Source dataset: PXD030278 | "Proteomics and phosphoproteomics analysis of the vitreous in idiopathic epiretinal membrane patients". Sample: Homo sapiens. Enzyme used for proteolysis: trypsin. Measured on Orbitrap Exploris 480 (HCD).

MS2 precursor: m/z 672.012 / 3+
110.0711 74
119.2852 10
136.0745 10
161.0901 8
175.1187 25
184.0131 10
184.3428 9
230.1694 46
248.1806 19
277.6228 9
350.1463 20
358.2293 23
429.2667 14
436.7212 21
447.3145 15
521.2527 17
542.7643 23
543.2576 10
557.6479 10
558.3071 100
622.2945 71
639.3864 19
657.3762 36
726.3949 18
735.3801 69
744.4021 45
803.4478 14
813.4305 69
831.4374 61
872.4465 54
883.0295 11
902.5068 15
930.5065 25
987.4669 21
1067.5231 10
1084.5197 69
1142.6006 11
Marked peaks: 110.0711 (Imm-H); 175.1187 (y1); 230.1694 (whole tag); 350.1463 (int(PDH)); 358.2293 (b1); 429.2667 (b2); 436.7212 (y7^2); 521.2527 (y4); 542.7643 (y9^2); 558.3071 (b3); 622.2945 (y5); 657.3762 (b4); 726.3949 (b5-H2O); 735.3801 (y6); 744.4021 (b5); 803.4478 (a6); 813.4305 (b6-H2O); 831.4374 (b6); 872.4465 (y7); 930.5065 (b7); 987.4669 (y8); 1084.5197 (y9); 1142.6006 (b9)
Sequence: [TMT6plex]-QAEVSSVPDHLTSC[Carbamidomethyl]VR [almost certain, 99%]
Elemental formula: C81[13C]4H141N24[15N]O29S
Matched intensity: 85%
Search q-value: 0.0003
Organism: Homo sapiens
Stretches of unproven order: S13-V15